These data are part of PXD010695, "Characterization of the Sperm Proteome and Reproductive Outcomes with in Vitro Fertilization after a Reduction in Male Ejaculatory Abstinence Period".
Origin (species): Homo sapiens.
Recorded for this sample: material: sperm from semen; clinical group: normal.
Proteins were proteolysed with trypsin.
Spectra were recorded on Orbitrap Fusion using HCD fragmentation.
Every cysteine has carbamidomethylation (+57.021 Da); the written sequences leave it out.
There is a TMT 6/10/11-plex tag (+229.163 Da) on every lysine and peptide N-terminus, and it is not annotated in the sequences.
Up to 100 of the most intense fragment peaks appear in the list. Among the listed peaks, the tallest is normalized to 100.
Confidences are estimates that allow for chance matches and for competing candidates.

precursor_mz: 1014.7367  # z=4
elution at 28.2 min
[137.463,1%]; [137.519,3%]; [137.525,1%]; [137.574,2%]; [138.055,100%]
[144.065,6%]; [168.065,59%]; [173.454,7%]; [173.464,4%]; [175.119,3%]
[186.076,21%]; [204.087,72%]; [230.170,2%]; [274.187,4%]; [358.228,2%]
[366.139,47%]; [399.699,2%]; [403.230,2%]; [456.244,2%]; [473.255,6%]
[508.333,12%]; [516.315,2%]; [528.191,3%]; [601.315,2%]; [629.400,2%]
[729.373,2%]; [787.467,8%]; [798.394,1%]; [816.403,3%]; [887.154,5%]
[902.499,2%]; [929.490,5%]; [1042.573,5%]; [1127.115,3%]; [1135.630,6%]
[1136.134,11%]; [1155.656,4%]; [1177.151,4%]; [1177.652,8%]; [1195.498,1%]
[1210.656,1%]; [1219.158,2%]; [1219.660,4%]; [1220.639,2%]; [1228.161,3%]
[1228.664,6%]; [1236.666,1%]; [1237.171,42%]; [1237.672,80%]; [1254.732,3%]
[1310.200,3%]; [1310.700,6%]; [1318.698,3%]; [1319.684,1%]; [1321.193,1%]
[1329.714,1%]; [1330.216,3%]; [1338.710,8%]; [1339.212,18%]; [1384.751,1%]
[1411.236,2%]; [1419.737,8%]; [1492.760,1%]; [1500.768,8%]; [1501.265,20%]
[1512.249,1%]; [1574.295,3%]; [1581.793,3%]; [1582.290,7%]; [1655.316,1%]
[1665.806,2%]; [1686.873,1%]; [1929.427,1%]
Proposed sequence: QDQQSIILVNDSAILEVR, glycosylated (about 1785 Da of glycan, composition uncertain), taking the precursor as the M+1 isotope peak (confidence 0.90)
Measured neutral mass: 4054.918 Da
Fragment matches:
138.055: HexNAc fragment oxonium
1237.672: Y1^2 iso1
204.087: HexNAc oxonium
168.065: HexNAc-2H2O oxonium
366.139: HexHexNAc oxonium
1237.171: Y1^2
186.076: HexNAc-H2O oxonium
1501.265: Y4^2 iso1
1339.212: Y2^2 iso1
1136.134: Y0^2 iso1
1500.768: Y4^2
1419.737: Y3^2
787.467: y7
1338.710: Y2^2
1582.290: Y5^2 iso1
1135.630: Y0^2
144.065: HexNAc fragment oxonium
473.255: b2
1042.573: b7
929.490: b6
1155.656: b8
274.187: y2
528.191: Hex2HexNAc oxonium
175.119: y1
1254.732: b9
816.403: b5
1581.793: Y5^2
902.499: y8
729.373: b4
516.315: y4
403.230: y3
601.315: b3
629.400: y5
230.170: tag ion
358.228: b1
798.394: b5-H2O